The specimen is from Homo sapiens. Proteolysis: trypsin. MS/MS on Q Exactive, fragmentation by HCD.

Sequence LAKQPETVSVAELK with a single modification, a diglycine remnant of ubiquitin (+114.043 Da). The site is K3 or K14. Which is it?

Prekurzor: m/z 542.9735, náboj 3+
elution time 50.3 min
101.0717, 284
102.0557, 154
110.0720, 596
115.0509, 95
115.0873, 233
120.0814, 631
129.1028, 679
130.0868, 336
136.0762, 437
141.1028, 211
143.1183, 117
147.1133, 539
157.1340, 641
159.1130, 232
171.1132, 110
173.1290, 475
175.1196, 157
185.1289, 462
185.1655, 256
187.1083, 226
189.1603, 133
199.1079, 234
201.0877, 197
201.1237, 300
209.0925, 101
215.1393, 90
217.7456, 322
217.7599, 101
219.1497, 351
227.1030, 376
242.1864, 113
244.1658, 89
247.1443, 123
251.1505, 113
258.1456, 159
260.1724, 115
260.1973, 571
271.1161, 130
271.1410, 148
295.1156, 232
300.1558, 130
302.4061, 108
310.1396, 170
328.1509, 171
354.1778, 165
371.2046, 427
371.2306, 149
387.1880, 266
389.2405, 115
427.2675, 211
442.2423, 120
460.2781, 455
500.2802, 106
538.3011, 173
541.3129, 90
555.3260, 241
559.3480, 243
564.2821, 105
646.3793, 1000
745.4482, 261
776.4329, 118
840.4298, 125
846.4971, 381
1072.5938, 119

K3 bears the modification, and the peptide is LAK[GG]QPETVSVAELK. It is K3, and not K14, that fits y1 at 147.1133, y2 at 260.1973 and y6 at 646.3793.

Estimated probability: 99%
Fragment ions:
m/z 101.0717: immonium Q
m/z 102.0557: immonium E
m/z 129.1028: y1-H2O
m/z 130.0868: y1-NH3
m/z 147.1133: y1
m/z 157.1340: a2
m/z 185.1289: b2
m/z 242.1864: y2-H2O
m/z 258.1456: SVA internal
m/z 260.1973: y2
m/z 300.1558: VAE internal
m/z 310.1396: PET-H2O internal
m/z 328.1509: PET internal
m/z 371.2306: y3-H2O
m/z 387.1880: SVAE internal
m/z 389.2405: y3
m/z 427.2675: b3
m/z 442.2423: AK[GG]Q internal
m/z 460.2781: y4
m/z 538.3011: b4-NH3
m/z 555.3260: b4
m/z 559.3480: y5
m/z 646.3793: y6
m/z 745.4482: y7
m/z 846.4971: y8
m/z 1072.5938: y10